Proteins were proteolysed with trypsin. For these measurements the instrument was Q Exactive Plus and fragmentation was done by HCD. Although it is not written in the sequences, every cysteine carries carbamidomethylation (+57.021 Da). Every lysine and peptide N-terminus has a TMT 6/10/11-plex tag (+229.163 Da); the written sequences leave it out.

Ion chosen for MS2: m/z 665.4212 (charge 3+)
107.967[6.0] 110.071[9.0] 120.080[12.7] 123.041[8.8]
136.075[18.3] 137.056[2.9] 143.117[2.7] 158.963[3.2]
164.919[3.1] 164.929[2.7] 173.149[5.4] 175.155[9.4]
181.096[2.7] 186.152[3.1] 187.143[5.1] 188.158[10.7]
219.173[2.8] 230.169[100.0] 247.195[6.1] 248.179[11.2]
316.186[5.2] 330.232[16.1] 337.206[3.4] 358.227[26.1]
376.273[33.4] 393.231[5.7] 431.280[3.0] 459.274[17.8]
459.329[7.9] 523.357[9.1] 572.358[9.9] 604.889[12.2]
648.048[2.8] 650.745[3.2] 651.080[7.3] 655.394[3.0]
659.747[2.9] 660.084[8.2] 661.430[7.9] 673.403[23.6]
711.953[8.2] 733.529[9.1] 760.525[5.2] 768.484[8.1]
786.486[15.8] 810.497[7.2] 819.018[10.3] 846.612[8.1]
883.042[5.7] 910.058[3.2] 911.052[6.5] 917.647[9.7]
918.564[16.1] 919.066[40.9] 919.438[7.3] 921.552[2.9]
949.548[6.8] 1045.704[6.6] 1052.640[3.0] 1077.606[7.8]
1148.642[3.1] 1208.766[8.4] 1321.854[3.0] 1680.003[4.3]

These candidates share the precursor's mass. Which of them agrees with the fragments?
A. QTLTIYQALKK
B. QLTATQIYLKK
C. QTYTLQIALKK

A, which is QTLTIYQALKK.

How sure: almost certain
Explained peaks:
m/z 376.273: y1
m/z 733.529: y2
m/z 846.612: y3
m/z 917.647: y4
m/z 459.329: y4(2+)
m/z 1045.704: y5
m/z 523.357: y5(2+)
m/z 1208.766: y6
m/z 604.889: y6(2+)
m/z 1321.854: y7
m/z 661.430: y7(2+)
m/z 711.953: y8(2+)
m/z 819.018: y10(2+)
m/z 358.227: b1
m/z 459.274: b2
m/z 572.358: b3
m/z 673.403: b4
m/z 786.486: b5
m/z 949.548: b6
m/z 1077.606: b7
m/z 1148.642: b8
m/z 655.394: b4-18
m/z 768.484: b5-18
m/z 330.232: a1
m/z 431.280: a2
m/z 921.552: a6
m/z 659.747: precursor-17(3+)
m/z 316.186: internal TLT
m/z 136.075: imm(Y)
m/z 230.169: intact tag